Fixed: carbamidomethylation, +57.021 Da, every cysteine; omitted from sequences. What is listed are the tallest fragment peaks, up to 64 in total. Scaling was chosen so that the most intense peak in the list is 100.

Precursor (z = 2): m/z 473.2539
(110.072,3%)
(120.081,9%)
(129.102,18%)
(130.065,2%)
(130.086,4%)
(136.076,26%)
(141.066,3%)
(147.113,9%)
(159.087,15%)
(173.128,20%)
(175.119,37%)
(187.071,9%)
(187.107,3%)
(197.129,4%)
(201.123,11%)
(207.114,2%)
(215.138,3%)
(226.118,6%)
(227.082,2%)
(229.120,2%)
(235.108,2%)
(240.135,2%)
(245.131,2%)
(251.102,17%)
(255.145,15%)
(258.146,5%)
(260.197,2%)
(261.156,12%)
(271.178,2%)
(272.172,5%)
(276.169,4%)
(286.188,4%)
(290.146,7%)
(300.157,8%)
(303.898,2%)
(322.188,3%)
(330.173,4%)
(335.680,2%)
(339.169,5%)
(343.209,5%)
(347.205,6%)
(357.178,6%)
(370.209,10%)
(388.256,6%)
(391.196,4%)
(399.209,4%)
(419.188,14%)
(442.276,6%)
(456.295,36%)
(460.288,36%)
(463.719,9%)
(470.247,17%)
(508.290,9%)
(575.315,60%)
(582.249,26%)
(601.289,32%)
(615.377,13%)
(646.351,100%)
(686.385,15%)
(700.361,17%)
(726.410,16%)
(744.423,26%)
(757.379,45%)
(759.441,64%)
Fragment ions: 175.119: y1, 276.169: y2, 347.205: y3, 460.288: y4, 575.315: y5, 646.351: y6, 759.441: y7, 187.071: b2, 300.157: b3, 330.173: y3-NH3, 442.276: y4-H2O
Peptide matches:
#1 GEIADLATR (99%)
PTMs: none
Calculated mass: 944.4927 Da
Precursor mass error: +0.6 ppm
Matched intensity: 38%
Backbone bonds with an ion: 7 of 8
Protein: Galactokinase (PPAR00522_LOCUS5636, A0A7S0UU43)
Measured neutral mass: 944.493 Da
Residues the ladder does not order: G1-E2

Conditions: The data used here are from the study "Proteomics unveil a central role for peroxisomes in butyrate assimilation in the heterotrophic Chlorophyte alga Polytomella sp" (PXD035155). Sample origin: Polytomella sp. SAG 198.80. Experimental condition: strain: SAG 198.80; material: cells; medium: HAP medium with acetate (1 gC/L); time: exponential growth phase. Protein digestion was performed with trypsin. The mass spectrometer was Q Exactive HF.